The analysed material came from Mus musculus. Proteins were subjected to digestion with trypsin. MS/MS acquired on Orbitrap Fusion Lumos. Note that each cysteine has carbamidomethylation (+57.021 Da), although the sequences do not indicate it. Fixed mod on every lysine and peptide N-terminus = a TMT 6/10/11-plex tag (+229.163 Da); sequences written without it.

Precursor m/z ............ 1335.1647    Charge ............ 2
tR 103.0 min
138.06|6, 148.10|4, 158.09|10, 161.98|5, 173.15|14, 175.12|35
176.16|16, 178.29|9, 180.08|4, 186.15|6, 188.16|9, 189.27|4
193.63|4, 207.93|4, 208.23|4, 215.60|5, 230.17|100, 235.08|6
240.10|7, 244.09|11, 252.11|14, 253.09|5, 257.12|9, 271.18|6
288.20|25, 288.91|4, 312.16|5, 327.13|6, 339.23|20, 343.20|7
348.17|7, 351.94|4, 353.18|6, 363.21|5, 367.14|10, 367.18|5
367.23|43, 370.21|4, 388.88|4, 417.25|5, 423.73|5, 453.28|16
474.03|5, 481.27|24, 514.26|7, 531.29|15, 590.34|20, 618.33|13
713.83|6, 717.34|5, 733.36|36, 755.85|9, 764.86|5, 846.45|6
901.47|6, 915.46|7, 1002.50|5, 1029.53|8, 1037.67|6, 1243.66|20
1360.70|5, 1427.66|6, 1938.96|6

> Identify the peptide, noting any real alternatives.
HNHDLSSYQDTIQQLENELR
ID confidence: high, 99%

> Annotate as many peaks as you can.
175.12: y1, 288.20: y2, 417.25: y3, 531.29: y4, 901.47: y7, 1029.53: y8, 1243.66: y10, 367.23: b1, 481.27: b2, 618.33: b3, 733.36: b4, 846.45: b5, 713.83: b10^2+, 158.09: y1-NH3, 271.18: y2-NH3, 514.26: y4-NH3, 915.46: b6-H2O, 1002.50: b7-H2O, 339.23: a1, 453.28: a2, 590.34: a3, 244.09: int(QD), 252.11: int(NH), 253.09: int(HD), 257.12: int(QQ), 343.20: int(TIQ), 367.14: int(NHD), 370.21: int(IQQ), 230.17: whole tag

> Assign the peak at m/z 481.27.
For m/z 481.27, the assignment is b2: the first 2 residues (HN), charge 1+.

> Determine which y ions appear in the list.
y1, y2, y3, y4, y7, y8 and y10.

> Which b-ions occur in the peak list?
b1, b2, b3, b4, b5 and b10.